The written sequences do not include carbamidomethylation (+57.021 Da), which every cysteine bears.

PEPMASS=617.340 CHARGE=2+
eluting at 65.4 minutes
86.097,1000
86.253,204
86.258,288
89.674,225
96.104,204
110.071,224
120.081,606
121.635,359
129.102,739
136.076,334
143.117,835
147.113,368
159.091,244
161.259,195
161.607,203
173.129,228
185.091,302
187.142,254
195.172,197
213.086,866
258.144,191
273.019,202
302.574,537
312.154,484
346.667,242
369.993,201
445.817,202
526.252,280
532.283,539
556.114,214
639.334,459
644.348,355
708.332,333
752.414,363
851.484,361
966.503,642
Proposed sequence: GIPDVLISYEK
Confidence: 99%
Also possible: none found
Modifications: none
Chemical formula: C57H92N12O18
Calculated monoisotopic mass: 1232.6653 Da
Matched intensity: 49%
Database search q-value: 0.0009
Protein: Uncharacterized protein (ASPBRDRAFT_129606, A0A1L9UDM2)
Residues the ladder does not order: G1-I2, S8-E10
Peak labels:
Imm-L/I: 86.10
y(1)-H2O: 129.10
Imm-Y: 136.08
a(2): 143.12
y(1): 147.11
y(2)-H2O: 258.14
int. PDV: 312.15
y(4): 526.25
y(9)²⁺: 532.28
y(5): 639.33
y(6): 752.41
y(7): 851.48
y(8): 966.50

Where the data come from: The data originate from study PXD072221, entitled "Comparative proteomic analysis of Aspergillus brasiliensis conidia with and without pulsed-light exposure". The sample was obtained from Aspergillus brasiliensis CBS 101740. Proteolytic enzyme: trypsin. Mass spectrometer: Q Exactive HF.